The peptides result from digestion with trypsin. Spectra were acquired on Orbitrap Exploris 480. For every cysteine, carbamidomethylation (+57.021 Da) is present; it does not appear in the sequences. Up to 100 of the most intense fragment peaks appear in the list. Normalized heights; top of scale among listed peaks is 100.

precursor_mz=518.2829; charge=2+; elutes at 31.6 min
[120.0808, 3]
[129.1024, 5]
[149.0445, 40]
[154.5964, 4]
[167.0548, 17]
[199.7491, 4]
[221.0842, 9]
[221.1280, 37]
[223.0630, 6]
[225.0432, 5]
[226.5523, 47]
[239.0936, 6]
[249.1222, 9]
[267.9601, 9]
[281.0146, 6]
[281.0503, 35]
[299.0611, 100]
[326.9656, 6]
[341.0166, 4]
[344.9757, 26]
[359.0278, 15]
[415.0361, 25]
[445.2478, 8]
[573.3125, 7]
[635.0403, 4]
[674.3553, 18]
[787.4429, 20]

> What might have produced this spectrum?
TFLTQQAAR
Conf.: very high

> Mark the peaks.
imm. F at 120.08; a2 at 221.13; b2 at 249.12; y4 at 445.25; y5 at 573.31; y6 at 674.36; y7 at 787.44

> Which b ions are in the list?
b2.